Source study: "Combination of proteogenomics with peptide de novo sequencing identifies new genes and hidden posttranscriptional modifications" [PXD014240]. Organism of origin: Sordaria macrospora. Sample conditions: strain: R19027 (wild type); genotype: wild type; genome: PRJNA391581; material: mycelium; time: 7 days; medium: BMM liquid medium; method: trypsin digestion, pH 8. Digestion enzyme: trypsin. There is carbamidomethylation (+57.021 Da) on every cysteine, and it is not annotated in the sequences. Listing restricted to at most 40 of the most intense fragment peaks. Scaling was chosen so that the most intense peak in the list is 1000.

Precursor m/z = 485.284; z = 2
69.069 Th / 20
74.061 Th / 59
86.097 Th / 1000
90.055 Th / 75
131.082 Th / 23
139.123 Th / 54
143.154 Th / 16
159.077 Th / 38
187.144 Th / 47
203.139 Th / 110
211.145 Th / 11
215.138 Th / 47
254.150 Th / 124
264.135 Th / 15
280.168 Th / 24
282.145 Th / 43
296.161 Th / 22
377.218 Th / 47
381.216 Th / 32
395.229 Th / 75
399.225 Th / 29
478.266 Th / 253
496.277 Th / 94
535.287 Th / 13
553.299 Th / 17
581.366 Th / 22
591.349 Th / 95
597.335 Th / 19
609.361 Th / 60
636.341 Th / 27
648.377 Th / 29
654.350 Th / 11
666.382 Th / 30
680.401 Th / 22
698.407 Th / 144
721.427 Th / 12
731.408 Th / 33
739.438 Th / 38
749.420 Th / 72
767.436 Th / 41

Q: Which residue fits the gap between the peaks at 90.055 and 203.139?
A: Gap of 113.084 observed, consistent with residue mass 113.084 for leucine or isoleucine (L/I).

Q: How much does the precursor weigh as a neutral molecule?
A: Subtract 1.00728 from the m/z and multiply the result by 2: 968.553 Da.

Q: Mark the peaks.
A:
- T immonium, 74.061
- L/I immonium, 86.097
- y1, 90.055
- a2, 131.082
- b2, 159.077
- int LT-CO, 187.144
- y2, 203.139
- int LP, 211.145
- int LT, 215.138
- b3-H2O, 254.150
- int PPS-H2O, 264.135
- int PPS, 282.145
- int SLPP, 395.229
- int PSLT, 399.225
- int PPSLT, 496.277
- b6-H2O, 535.287
- b6, 553.299
- int PPSLTI, 609.361
- b7-H2O, 648.377
- b7, 666.382
- y7-H2O, 680.401
- y7, 698.407
- a8, 739.438
- b8-H2O, 749.420
- b8, 767.436

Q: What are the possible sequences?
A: ASLPPSLTIA - 99%

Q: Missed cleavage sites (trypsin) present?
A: Missed sites: 0.